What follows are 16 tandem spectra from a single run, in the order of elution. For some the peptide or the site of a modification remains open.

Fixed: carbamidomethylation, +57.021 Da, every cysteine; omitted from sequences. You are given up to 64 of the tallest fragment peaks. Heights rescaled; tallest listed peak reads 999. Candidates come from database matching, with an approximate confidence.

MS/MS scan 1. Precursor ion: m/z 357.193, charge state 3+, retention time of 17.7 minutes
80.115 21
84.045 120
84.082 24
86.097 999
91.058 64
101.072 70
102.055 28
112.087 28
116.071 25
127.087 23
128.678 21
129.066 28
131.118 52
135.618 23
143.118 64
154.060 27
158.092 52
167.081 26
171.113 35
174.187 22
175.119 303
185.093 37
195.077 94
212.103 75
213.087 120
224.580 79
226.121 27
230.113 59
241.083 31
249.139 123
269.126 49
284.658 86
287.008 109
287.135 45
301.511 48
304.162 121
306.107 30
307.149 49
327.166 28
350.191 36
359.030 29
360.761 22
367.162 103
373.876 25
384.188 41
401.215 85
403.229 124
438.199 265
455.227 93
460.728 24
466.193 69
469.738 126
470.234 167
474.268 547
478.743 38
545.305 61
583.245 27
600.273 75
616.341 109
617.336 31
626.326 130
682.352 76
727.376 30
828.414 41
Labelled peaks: no assignments
Likeliest peptide: no reliable match
Precursor neutral mass: 1068.557 Da

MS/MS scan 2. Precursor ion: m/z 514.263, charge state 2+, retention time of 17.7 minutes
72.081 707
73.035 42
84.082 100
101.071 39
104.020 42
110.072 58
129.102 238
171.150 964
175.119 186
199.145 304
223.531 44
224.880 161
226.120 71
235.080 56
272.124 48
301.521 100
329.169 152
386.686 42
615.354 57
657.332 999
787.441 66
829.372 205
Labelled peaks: 175.119 y1 +R; 657.332 y5; 329.169 y5^2+; 386.686 y6^2+ +D; 199.145 b2 +VV; 171.150 a2; 226.120 internal PQ; 272.124 internal VGD; 72.081 immonium V; 101.071 immonium Q
Likeliest peptide: VVGDPQQER
Match probability: 0.80
Other contenders: none
Precursor neutral mass: 1026.511 Da

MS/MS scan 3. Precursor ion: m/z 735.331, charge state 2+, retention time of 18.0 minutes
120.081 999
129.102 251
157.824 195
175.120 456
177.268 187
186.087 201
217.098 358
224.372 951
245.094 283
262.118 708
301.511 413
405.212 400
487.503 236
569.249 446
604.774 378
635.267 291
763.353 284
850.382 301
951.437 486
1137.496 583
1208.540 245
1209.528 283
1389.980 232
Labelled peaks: no assignments
Likeliest peptide: no confident match
Precursor neutral mass: 1468.647 Da

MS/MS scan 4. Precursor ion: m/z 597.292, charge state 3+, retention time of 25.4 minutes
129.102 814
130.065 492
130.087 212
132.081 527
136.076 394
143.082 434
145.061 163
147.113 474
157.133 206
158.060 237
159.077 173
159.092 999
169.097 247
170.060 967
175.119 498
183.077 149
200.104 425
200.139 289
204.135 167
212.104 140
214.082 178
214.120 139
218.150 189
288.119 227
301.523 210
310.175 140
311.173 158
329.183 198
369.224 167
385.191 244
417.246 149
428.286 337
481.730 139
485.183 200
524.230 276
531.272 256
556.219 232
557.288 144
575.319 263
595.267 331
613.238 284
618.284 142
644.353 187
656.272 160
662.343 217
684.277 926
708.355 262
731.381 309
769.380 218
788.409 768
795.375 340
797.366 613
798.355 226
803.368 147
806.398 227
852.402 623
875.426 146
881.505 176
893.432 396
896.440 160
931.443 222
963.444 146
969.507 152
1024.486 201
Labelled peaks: no assignments
Likeliest peptide: unassigned
Precursor neutral mass: 1788.854 Da

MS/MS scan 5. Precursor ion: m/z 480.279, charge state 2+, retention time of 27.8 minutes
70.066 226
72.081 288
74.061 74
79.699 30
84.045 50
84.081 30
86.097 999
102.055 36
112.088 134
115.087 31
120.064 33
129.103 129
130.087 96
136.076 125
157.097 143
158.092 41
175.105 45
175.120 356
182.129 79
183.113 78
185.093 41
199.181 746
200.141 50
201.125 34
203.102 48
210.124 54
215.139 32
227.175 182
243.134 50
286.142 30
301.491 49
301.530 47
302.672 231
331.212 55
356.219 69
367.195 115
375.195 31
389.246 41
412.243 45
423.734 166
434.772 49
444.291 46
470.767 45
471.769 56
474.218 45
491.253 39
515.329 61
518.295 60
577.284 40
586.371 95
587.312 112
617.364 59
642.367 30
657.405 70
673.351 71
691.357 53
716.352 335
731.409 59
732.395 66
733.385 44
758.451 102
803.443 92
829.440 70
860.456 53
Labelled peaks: 175.120 y1 +R; 491.253 y3 +CR; 302.672 y4^2+ +L; 733.385 y5 +E; 367.195 y5^2+; 423.734 y6^2+ +I; 227.175 b2 +LI; 356.219 b3 +E; 158.092 y1-17; 474.218 y3-17; 587.312 y4-17; 716.352 y5-17; 829.440 y6-17; 199.181 a2; 471.769 precursor-17^2+; 215.139 internal IE-28; 243.134 internal IE; 84.045 immonium E-18; 86.097 immonium L/I; 102.055 immonium E; 112.088 immonium R-17
Likeliest peptide: LIELCRR
Match probability: 0.80
Other contenders: none
Precursor neutral mass: 958.543 Da
Probable second peptide in the scan: VGADVEITR, 2+, precursor 480.26. Ions: 157.097 b2; 518.295 y4; 617.364 y5; 732.395 y6; 860.456 y8

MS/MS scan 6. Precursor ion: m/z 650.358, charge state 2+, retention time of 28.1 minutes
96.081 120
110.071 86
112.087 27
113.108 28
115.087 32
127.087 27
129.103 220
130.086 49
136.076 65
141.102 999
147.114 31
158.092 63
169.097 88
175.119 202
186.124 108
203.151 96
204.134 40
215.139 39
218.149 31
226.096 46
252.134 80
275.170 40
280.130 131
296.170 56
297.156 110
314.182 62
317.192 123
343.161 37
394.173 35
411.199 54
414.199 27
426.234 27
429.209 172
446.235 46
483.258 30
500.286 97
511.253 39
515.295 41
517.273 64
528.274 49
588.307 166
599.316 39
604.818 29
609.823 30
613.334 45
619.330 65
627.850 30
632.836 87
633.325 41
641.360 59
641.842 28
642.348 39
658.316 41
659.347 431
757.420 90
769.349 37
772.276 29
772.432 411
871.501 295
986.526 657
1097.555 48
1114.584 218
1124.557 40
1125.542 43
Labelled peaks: no assignments
Likeliest peptide: no reliable match
Precursor neutral mass: 1298.701 Da

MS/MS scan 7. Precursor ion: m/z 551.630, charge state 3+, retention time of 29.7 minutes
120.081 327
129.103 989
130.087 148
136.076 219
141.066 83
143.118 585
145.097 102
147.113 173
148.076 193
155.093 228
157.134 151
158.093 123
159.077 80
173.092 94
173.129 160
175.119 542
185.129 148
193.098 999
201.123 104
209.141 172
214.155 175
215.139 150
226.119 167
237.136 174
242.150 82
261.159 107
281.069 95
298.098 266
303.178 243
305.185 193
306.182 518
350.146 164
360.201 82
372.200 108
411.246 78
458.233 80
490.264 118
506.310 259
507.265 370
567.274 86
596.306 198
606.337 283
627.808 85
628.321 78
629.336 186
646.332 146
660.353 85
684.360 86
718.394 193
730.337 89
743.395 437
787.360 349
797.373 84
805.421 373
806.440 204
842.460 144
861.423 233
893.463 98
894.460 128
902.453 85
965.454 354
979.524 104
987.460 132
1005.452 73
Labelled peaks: no assignments
Likeliest peptide: not identified
Precursor neutral mass: 1651.868 Da

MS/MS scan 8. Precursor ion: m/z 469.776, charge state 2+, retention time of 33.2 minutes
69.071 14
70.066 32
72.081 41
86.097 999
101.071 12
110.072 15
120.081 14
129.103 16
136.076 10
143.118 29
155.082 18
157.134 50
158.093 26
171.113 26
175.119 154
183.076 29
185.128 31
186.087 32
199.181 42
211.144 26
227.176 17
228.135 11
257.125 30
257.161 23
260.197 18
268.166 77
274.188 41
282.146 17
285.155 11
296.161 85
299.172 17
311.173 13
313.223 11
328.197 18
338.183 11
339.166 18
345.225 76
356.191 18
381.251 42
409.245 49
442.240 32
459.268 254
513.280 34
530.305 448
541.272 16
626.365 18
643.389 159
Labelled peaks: no assignments
Likeliest peptide: unknown
Precursor neutral mass: 937.537 Da

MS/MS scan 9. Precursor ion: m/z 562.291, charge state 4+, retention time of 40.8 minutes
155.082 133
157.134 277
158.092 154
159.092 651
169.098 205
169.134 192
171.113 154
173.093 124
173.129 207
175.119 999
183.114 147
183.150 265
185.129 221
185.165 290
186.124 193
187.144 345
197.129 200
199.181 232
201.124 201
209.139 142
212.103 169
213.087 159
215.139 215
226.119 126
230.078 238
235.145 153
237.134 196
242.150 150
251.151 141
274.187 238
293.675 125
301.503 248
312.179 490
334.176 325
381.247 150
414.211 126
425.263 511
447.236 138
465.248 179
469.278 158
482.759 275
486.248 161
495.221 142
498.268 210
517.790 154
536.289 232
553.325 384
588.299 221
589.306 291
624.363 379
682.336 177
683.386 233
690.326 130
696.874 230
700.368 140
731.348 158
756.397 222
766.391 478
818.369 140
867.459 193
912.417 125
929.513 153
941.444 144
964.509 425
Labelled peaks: no assignments
Likeliest peptide: none found
Precursor neutral mass: 2245.135 Da

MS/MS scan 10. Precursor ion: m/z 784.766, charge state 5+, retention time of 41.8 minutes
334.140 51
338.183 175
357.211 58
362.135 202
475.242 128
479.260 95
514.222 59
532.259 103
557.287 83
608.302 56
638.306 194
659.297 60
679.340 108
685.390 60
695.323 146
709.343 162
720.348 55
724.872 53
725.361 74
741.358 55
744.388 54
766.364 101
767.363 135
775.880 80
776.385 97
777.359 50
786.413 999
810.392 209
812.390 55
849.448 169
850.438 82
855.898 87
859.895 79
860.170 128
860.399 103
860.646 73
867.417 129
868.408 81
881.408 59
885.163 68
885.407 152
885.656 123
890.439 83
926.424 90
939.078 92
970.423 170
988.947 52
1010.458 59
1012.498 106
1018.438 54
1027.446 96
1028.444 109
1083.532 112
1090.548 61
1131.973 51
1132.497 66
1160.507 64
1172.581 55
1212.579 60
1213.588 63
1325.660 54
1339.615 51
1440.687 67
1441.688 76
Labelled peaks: no assignments
Likeliest peptide: unknown
Precursor neutral mass: 3918.794 Da

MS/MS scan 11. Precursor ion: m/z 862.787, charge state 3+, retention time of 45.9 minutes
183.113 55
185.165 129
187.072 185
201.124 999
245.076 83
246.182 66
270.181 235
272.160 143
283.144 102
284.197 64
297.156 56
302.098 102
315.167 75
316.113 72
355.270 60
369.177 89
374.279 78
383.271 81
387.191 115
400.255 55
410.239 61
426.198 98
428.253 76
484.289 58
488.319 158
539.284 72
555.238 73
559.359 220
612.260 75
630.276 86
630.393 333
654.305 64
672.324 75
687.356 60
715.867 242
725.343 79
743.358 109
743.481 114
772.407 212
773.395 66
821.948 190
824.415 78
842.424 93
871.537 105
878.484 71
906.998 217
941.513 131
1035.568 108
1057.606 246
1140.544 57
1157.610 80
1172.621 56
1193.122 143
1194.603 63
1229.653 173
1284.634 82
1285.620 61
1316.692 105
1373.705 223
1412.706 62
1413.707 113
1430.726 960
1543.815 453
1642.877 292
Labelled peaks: 246.182 y2 +VK; 374.279 y3 +K; 488.319 y4 +N; 559.359 y5 +A; 630.393 y6 +A; 743.481 y7 +I; 871.537 y8 +Q; 1057.606 y10 +GE; 1157.610 b12; 1412.706 y15-17
Likeliest peptide: TAADESSLGIVIGGSGNGEQIAANKVK
Match probability: 0.90
Other contenders: none
Monoisotopic mass: 2585.3297 Da
Matched intensity: 16%
Species: Streptomyces peucetius
Precursor neutral mass: 2585.339 Da
Order taken from the database: T1-I12, G13-N17, G18-E19, V26-K27

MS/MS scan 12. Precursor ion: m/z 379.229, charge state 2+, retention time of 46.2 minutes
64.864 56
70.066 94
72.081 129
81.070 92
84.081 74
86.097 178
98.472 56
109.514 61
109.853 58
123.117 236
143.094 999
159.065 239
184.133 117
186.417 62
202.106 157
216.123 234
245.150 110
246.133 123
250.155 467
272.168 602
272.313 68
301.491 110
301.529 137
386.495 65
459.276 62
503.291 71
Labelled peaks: no assignments
Likeliest peptide: not identified
Precursor neutral mass: 756.443 Da

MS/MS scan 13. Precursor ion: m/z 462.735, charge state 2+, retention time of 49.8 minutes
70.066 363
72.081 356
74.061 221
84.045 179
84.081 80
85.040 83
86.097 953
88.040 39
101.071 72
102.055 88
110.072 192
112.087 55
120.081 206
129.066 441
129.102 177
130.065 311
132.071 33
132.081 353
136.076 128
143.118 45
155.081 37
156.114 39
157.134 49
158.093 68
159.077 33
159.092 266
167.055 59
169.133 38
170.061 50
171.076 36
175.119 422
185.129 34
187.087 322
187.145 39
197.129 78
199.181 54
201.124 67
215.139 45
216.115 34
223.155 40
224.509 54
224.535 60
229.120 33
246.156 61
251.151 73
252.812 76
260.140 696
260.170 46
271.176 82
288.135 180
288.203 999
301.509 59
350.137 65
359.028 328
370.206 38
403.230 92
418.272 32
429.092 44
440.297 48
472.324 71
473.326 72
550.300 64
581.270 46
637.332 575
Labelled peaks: no assignments
Likeliest peptide: no confident match
Precursor neutral mass: 923.455 Da

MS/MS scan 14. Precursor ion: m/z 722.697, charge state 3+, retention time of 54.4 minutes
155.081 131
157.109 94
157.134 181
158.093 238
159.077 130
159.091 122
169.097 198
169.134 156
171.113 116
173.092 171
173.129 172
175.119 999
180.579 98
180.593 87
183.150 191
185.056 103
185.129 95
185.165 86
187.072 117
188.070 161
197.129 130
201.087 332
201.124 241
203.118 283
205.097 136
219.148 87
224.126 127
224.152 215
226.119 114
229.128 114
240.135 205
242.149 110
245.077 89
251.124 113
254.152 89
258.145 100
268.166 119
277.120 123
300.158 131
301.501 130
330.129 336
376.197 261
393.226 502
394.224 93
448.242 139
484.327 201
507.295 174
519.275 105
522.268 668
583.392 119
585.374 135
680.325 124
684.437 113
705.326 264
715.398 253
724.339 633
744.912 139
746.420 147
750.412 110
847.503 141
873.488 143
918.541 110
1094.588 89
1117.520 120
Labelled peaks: no assignments
Likeliest peptide: no peptide assigned
Precursor neutral mass: 2165.069 Da

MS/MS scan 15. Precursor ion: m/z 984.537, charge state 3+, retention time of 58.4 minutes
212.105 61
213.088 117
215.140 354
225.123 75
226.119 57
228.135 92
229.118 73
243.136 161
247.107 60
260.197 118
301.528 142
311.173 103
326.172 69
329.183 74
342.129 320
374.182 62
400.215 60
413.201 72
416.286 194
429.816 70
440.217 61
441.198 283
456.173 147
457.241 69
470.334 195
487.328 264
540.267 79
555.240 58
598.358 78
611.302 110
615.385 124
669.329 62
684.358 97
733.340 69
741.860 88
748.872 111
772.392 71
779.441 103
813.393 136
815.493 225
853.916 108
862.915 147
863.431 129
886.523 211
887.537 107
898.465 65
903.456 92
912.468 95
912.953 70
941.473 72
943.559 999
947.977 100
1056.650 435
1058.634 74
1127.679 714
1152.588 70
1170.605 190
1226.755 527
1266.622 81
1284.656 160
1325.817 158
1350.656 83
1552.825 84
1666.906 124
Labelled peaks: no assignments
Likeliest peptide: not identified
Precursor neutral mass: 2950.589 Da

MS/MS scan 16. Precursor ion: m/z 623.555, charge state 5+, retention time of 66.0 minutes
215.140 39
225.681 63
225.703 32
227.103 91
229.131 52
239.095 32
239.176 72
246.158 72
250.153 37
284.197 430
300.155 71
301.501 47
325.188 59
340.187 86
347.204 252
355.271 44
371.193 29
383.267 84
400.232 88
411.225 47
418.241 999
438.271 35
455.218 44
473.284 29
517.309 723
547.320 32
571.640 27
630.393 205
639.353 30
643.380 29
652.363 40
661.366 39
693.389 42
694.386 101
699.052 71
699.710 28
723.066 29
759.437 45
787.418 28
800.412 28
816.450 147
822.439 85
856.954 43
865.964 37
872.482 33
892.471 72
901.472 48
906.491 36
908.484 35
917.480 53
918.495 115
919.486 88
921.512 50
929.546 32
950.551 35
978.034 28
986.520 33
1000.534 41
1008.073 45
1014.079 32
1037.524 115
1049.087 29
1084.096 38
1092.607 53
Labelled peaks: no assignments
Likeliest peptide: none found
Precursor neutral mass: 3112.739 Da

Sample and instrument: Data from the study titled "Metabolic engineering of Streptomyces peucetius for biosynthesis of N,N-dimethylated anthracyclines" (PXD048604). The specimen is from Streptomyces peucetius subsp. caesius. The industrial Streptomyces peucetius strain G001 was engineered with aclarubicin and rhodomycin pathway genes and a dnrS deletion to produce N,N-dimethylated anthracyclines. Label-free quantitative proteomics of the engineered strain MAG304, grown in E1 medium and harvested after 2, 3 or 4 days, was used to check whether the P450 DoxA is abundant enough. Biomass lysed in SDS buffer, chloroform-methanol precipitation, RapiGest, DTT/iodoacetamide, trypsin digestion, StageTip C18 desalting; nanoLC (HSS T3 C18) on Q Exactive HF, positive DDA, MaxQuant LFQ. The protein sample was treated with trypsin for digestion. The measurements used Q Exactive HF as the mass spectrometer and HCD for fragmentation.